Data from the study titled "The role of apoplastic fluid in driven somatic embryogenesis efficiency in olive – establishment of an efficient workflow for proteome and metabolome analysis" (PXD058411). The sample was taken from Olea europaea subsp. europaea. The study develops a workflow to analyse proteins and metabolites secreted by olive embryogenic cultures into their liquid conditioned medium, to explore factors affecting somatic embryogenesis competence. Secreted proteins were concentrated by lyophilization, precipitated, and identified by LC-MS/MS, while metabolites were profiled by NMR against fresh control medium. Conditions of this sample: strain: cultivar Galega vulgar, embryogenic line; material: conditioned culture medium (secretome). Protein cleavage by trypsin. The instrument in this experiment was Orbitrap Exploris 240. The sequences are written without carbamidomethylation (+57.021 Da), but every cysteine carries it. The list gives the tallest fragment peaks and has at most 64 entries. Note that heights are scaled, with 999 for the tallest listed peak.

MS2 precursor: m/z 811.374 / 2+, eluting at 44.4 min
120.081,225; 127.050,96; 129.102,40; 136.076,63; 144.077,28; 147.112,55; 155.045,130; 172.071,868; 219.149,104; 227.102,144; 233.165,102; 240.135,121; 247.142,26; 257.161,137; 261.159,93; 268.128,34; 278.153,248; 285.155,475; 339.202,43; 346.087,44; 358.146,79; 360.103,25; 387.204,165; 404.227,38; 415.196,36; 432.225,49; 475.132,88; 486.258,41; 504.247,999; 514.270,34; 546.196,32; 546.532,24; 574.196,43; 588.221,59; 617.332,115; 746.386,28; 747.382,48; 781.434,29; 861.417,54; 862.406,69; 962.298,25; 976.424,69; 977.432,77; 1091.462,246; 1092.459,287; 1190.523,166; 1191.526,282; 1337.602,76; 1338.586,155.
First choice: GNLFVDDDELPEMK
Est. probability: 0.99
Competing matches: nothing close
Modified residues: none
Elemental formula: C70H108N16O26S
Theoretical neutral mass: 1620.7341 Da
Share of listed intensity explained: 78%
Cleavages seen: 9 of 13
Observed mass: 1620.733 Da
Order not fixed by the main ion series: G1-N2, D7-E9, P11-E12
Assignments: 120.081 = imm. F | 129.102 = y1-H2O | 144.077 = a2 | 147.112 = y1 | 155.045 = b2-NH3 | 172.071 = b2 | 219.149 = internal FV-CO | 227.102 = internal PE | 233.165 = internal LF-CO | 247.142 = internal FV | 257.161 = a3 | 261.159 = internal LF | 268.128 = b3-NH3 | 278.153 = y2 | 285.155 = b3 | 346.087 = internal DDD | 360.103 = internal DDE | 404.227 = a4 | 415.196 = b4-NH3 | 432.225 = b4 | 475.132 = internal DDDE | 504.247 = y4 | 514.270 = b5-NH3 | 617.332 = y5 | 976.424 = y8 | 977.432 = y8 13C | 1091.462 = y9 | 1092.459 = y9 13C | 1190.523 = y10 | 1337.602 = y11